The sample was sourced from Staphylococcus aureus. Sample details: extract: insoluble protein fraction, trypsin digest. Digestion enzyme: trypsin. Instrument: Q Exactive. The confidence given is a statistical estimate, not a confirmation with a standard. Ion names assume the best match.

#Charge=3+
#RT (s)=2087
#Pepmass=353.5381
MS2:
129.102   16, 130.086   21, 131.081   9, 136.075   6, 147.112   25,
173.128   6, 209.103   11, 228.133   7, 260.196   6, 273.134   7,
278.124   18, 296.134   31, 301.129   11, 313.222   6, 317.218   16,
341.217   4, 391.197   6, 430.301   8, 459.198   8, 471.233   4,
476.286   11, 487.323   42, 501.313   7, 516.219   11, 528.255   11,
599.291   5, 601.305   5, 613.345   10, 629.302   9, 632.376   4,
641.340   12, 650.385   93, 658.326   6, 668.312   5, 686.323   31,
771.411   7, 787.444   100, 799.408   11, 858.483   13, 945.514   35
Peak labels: 129.102 = y1-H2O, 130.086 = y1-NH3, 136.075 = Imm-Y, 147.112 = y1, 173.128 = a2, 209.103 = internal AH, 228.133 = internal GLG, 260.196 = y2, 273.134 = internal HY-CO, 278.124 = internal SAH-H2O, 296.134 = internal SAH, 301.129 = internal HY, 317.218 = y3, 341.217 = internal GLGL, 391.197 = internal YGLG, 430.301 = y4, 459.198 = internal SAHY, 471.233 = internal HYGL, 487.323 = y5, 601.305 = a6, 629.302 = b6, 650.385 = y6, 771.411 = a8, 787.444 = y7, 799.408 = b8, 858.483 = y8, 945.514 = y9
Proposed sequence: LSAHYGLGLK
Probability correct: 99%
Molecular formula: C49H79N13O13; Error: +0.4 ppm; Explained intensity: 81%; Bonds covered: 9 of 9; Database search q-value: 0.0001; Protein: Phosphoribosylformylglycinamidine synthase subunit PurL (purL, P65900); Protein positions: 643-652; Species: Staphylococcus aureus; Precursor neutral mass: 1057.592 Da; Order not fixed by the main ion series: none